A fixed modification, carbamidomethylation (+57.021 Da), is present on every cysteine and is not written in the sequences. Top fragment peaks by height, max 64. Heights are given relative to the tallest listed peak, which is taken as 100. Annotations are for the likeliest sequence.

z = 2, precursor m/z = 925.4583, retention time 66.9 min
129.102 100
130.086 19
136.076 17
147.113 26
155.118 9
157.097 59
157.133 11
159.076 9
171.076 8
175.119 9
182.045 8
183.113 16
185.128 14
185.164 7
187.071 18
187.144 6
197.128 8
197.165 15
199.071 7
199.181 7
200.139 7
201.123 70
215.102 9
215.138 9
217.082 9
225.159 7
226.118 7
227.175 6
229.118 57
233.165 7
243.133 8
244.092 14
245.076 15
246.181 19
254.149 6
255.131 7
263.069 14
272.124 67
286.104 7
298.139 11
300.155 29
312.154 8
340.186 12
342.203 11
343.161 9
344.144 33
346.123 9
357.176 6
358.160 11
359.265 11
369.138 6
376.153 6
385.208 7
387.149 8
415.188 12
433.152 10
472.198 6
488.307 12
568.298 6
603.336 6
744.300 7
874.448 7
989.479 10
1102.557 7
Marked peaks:
129.102 → a2
130.086 → y1-17
147.113 → y1
157.097 → b2
246.181 → y2
272.124 → b3
300.155 → internal LDA
342.203 → internal LLD
344.144 → internal DLD
346.123 → internal TDE
358.160 → internal DEL
359.265 → y3
376.153 → internal LDM[+15.9949]
385.208 → b4
488.307 → y4
603.336 → y5
874.448 → y8-64
989.479 → y9-64
1102.557 → y10-64
Ranking:
  GVDLDALLDM[+15.9949]STDELVK, 99%
Modified residues: oxidation on M10 | Precursor error: -0.3 ppm | Share of listed intensity explained: 46% | Stretches of unproven order: G1-V2, D5-T12

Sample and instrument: The protein sample was treated with trypsin for digestion. The peptide ions were fragmented by HCD.